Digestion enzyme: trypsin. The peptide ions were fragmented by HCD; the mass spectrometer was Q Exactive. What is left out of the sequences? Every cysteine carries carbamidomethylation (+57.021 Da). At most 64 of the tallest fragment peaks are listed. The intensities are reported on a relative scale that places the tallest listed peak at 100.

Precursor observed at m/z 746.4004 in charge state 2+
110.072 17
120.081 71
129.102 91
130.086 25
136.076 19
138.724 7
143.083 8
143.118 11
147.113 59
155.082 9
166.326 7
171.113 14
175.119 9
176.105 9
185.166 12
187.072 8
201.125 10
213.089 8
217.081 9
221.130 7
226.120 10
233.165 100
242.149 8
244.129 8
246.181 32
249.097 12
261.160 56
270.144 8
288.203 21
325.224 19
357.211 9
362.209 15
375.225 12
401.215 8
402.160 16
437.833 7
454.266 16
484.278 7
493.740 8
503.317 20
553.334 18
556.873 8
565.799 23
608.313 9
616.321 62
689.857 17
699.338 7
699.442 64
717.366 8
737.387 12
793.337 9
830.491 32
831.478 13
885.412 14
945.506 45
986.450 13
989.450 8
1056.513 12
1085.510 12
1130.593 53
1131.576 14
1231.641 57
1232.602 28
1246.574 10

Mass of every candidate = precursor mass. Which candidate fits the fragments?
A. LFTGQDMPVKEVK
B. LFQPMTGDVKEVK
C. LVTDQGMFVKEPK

Option A.

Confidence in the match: very strong
Fragment ions:
m/z 233.17: a2
m/z 129.10: y1-H2O
m/z 120.08: immonium F
m/z 699.44: y6
m/z 616.32: y11 2+
m/z 147.11: y1
m/z 1231.64: y11
m/z 261.16: b2
m/z 1130.59: y10
m/z 945.51: y8
m/z 830.49: y7
m/z 246.18: y2
m/z 130.09: y1-NH3
m/z 565.80: y10 2+
m/z 503.32: y4
m/z 325.22: internal PVK
m/z 553.33: internal PVKEV
m/z 689.86: y12 2+
m/z 402.16: internal TGQD
m/z 454.27: internal PVKE
m/z 362.21: b3
m/z 737.39: precursor-H2O 2+
m/z 375.23: y3
m/z 357.21: y3-H2O
m/z 401.22: b4-H2O